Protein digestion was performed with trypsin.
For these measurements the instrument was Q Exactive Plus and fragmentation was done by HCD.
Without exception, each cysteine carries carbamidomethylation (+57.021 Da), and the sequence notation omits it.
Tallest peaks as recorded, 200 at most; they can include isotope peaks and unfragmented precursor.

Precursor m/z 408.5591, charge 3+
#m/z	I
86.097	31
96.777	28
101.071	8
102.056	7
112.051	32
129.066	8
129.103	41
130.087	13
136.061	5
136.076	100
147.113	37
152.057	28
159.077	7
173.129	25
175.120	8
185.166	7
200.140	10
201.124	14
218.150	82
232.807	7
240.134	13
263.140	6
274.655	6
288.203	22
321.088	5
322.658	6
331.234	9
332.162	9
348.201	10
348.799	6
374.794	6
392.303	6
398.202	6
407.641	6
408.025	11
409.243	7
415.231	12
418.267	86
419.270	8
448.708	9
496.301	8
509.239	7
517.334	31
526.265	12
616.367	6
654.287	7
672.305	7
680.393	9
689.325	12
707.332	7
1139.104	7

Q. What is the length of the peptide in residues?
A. 11 residues.

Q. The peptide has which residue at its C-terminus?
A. Lysine (K)

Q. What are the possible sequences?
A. EKGTQYVSIAK (secure)

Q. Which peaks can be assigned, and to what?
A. 147.113 = y1 | 218.150 = y2 | 331.234 = y3 | 418.267 = y4 | 517.334 = y5 | 680.393 = y6 | 707.332 = b6 | 129.103 = y1-18 | 130.087 = y1-17 | 200.140 = y2-18 | 201.124 = y2-17 | 240.134 = b2-18 | 398.202 = b4-18 | 526.265 = b5-18 | 689.325 = b6-18 | 102.056 = a1 | 159.077 = int. GT | 263.140 = int. YV | 415.231 = int. KGTQ | 86.097 = immonium L/I | 101.071 = immonium Q | 136.076 = immonium Y | 419.270 = y4 13C

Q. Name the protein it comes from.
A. Uncharacterized protein YtxH (ytxH, P40780, Bacillus subtilis), residues 61 to 71.